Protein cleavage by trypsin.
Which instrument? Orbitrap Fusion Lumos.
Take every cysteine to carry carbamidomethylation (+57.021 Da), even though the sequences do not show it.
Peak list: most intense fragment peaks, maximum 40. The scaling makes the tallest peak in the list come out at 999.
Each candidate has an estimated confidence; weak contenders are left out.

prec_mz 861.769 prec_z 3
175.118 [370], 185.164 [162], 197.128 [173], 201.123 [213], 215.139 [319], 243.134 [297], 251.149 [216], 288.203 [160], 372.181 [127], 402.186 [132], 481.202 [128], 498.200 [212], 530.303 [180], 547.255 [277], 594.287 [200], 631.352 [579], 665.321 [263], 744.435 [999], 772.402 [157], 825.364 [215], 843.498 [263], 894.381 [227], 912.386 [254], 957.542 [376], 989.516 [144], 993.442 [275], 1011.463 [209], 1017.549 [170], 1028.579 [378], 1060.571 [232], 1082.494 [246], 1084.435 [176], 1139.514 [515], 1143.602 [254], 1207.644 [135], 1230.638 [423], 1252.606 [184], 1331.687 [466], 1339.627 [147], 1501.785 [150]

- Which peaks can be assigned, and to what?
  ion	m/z
y1 +R	175.118
y2 +L	288.203
y4 +NQ	530.303
y5 +T	631.352
y6 +L	744.435
y7 +V	843.498
y8 +N	957.542
y9 +A	1028.579
y10 +D	1143.602
y11 +S	1230.638
y12 +T	1331.687
y14 +GI	1501.785
b2 +LH	251.149
b4 +DD	481.202
b5 +L	594.287
b6 +A	665.321
b7 +C	825.364
b8 +S	912.386
b9 +V	1011.463
b10 +A	1082.494
b11 +G	1139.514
b12 +I	1252.606
b8-H2O	894.381
b9-H2O	993.442
int. IT-H2O	197.128
int. IT	215.139

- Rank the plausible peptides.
  LHDDLACSVAGITSDANVLTNQLR, near certain, 99%

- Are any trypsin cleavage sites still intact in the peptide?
  No site was missed.